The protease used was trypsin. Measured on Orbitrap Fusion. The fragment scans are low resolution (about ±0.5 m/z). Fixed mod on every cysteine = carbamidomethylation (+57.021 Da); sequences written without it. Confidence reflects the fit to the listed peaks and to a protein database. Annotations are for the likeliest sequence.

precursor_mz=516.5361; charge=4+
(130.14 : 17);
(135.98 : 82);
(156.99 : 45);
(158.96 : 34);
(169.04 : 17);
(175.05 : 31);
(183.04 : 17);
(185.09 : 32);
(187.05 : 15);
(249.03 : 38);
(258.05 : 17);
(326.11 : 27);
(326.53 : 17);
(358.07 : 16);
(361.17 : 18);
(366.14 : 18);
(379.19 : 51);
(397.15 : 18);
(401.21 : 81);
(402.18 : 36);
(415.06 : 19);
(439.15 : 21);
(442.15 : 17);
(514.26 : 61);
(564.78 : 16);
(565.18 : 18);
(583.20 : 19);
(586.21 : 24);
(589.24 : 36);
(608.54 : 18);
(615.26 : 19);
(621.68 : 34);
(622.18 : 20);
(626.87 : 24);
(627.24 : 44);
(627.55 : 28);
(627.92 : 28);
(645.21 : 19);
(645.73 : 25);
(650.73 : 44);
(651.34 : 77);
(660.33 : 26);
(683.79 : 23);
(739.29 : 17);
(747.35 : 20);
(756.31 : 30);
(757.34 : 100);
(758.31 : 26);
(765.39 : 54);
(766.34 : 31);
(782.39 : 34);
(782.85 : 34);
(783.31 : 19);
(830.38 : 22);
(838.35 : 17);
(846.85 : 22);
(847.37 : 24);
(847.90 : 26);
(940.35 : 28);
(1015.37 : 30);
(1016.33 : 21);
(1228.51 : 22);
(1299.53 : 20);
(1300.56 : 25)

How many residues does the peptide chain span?
It has 18 residues.

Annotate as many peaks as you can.
  175.05 y1
  401.21 y3
  514.26 y4
  651.34 y5
  326.11 y5²⁺
  765.39 y6
  782.85 y13²⁺
  846.85 y14²⁺
  565.18 y14³⁺
  940.35 y16²⁺
  627.24 y16³⁺
  650.73 y17³⁺
  185.09 b2
  156.99 y1-H2O or a2
  747.35 y6-H2O or y12²⁺
  766.34 y6 isotope

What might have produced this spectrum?
1. LAGEEAIRETEVNHIIIR - firm, 99%